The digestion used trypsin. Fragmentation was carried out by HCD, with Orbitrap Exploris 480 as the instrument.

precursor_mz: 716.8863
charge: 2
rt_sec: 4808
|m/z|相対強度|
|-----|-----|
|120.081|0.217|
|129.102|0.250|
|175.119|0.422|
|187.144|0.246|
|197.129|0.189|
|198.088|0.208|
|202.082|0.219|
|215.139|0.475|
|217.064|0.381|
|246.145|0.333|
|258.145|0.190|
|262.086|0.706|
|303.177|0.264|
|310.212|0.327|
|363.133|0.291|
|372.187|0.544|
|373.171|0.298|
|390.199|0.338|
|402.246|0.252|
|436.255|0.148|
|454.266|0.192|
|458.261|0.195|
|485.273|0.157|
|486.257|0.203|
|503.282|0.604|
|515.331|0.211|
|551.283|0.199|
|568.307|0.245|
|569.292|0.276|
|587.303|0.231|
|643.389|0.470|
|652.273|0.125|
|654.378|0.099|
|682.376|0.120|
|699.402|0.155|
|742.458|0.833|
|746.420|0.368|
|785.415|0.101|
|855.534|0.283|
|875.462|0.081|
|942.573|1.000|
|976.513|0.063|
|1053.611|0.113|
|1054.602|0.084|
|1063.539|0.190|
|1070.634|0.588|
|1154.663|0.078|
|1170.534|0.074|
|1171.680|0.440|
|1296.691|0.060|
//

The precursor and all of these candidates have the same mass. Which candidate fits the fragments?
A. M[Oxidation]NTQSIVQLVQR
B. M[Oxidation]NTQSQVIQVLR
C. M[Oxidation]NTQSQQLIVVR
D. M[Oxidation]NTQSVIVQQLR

M[Oxidation]NTQSIVQLVQR, labeled A. Matched ions (b and y): 12 for A, 8 for B, 7 for C and 8 for D.

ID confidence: 0.90
Fragment assignments: 175.12 [y1], 198.09 [b2-CH4SO], 262.09 [b2], 303.18 [y2], 363.13 [b3], 402.25 [y3], 515.33 [y4], 643.39 [y5], 742.46 [y6], 855.53 [y7], 942.57 [y8], 1053.61 [y9-NH3], 1070.63 [y9], 1154.66 [y10-NH3], 1171.68 [y10]